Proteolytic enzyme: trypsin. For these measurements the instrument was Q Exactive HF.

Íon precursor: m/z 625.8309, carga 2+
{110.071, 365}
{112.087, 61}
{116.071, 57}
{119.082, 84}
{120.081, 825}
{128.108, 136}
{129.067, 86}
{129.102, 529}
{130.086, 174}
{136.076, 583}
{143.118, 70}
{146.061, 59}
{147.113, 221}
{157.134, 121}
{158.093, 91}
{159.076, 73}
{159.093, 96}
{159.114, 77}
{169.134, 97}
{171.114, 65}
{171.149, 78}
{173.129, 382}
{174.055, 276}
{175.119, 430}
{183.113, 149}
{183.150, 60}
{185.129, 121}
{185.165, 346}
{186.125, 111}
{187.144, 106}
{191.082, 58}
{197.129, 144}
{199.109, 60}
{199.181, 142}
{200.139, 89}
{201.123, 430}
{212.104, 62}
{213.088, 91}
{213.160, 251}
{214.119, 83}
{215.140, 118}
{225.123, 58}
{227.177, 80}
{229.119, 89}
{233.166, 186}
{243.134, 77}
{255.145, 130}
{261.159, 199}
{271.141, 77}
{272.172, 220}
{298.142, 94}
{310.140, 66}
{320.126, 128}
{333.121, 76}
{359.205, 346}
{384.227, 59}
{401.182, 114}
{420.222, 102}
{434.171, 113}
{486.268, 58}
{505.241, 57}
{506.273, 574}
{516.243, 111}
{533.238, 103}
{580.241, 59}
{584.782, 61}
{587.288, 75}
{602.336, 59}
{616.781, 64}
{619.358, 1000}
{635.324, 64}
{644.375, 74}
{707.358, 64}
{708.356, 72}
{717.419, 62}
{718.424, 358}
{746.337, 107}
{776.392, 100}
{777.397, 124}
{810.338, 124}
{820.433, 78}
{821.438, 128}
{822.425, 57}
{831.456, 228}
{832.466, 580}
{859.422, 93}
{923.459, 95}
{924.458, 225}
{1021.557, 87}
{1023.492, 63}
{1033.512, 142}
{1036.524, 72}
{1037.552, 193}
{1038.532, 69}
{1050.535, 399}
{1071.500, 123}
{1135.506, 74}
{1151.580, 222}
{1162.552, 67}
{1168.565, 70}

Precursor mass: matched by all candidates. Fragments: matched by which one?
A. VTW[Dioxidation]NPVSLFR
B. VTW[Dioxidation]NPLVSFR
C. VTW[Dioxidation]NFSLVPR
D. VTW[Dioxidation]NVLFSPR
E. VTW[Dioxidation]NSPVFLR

D (VTW[Dioxidation]NVLFSPR).

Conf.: 0.90
What each peak is:
ion	m/z
immonium R-NH3	112.087
immonium F	120.081
y1-NH3	158.093
immonium W	159.093
a2	173.129
y1	175.119
b2-H2O	183.113
int VL-CO	185.165
int NV-CO	186.125
b2	201.123
int VL	213.160
int NV	214.119
int LF-CO	233.166
y2-NH3	255.145
int LF	261.159
y2	272.172
int TW[Dioxidation]	320.126
int W[Dioxidation]N	333.121
y3	359.205
b3-H2O	401.182
a4	505.241
y4	506.273
b4	533.238
y5-NH3	602.336
y5	619.358
y6	718.424
y7	832.466
y8-NH3	1033.512
y8	1050.535
y9	1151.580